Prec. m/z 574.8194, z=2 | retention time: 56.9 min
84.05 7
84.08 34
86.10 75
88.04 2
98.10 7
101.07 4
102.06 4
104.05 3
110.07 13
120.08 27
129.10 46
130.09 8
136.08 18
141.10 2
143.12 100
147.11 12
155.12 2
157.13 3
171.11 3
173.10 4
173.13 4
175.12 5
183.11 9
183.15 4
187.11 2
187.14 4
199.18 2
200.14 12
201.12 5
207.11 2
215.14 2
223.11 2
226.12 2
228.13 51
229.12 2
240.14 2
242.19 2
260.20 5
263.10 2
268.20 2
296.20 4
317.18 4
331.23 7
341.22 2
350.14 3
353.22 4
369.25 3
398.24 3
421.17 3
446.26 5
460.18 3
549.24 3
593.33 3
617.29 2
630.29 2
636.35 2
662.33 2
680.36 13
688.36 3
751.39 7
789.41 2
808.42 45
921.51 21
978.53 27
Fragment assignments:
84.08: imm. K-NH3
86.10: imm. L/I
88.04: imm. D
120.08: imm. F
129.10: y1-H2O
130.09: y1-NH3
143.12: a1
147.11: y1
171.11: b1
200.14: a2
228.13: b2
242.19: y2-H2O
260.20: y2
263.10: FD internal
331.23: y3
341.22: b3
350.14: SFD internal
398.24: b4
421.17: ASFD internal
446.26: y4
593.33: y5
680.36: y6
808.42: y8
921.51: y9
978.53: y10
Best match: (cam)-LGLGASFDALK
Conf.: 85%
Mods: carbamidomethylation on the N-terminus | Chemical formula: C52H85N13O16 | Explained intensity: 76% | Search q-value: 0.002 | Protein match: Mitochondrial outer membrane protein porin (POR1, P83781) | Protein positions: 256-266 | Protein's organism: Candida albicans | Order not fixed by the main ion series: none

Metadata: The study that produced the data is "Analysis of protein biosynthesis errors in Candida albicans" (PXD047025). The sample was obtained from Candida albicans. Experimental condition: strain: T0; genotype: wild type; material: cells; medium: YPD; time: exponential phase (OD 1.0-1.5). Protein cleavage by trypsin. The instrument was Q Exactive.